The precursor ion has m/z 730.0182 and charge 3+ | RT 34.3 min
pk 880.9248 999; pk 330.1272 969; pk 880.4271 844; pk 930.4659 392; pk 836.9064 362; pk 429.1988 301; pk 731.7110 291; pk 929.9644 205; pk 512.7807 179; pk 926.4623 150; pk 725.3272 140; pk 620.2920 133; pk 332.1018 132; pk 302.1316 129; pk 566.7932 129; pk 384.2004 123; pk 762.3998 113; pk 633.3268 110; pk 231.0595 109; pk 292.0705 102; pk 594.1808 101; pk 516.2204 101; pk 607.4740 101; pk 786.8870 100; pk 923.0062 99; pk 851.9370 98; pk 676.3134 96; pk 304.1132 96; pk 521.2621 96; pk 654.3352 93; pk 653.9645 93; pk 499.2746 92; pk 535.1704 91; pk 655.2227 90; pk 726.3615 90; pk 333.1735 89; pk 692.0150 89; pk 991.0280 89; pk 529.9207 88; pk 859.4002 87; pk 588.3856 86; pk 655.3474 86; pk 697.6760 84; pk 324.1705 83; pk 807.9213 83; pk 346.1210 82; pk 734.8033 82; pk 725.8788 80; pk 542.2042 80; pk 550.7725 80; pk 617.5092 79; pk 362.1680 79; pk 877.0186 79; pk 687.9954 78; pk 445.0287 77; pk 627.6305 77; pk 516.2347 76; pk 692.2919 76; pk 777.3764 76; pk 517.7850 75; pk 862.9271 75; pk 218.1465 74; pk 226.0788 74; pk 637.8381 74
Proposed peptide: DDVVSTDFIGDTRSSIFDAK
Match confidence: 0.90
Formula: C94H146N24O36 | Calculated monoisotopic mass: 2187.0332 Da | Intensity explained: 53% | Bond coverage: 9 of 19 | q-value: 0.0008 | Cleavage: one end was not made by the enzyme | Order not shown by the fragments: T6-F8, I9-D11, T12-R13, S14-F17, A19-K20
Peak labels: y2 218.1465; b2 231.0595; a3 302.1316; internal STD 304.1132; b3 330.1272; y3 333.1735; y7(2+) 384.2004; b4 429.1988; y9(2+) 512.7807; b5 516.2347; y12(2+) 655.3474; y14-18(2+) 777.3764; y15(2+) 836.9064; y16(2+) 880.4271; y16(2+) isotope 880.9248; y17(2+) 929.9644; y17(2+) isotope 930.4659

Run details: The study examines how germination, homogenisation of sprouts and co-incubation of homogenates from different species enhance proteolysis of seed proteins. Peptides released from chickpea, lentil, mung bean and broccoli were profiled in soaked seeds, sprouted seeds, and homogenised sprouts incubated alone or mixed with other species. The experiment used timsTOF Pro as its mass spectrometer.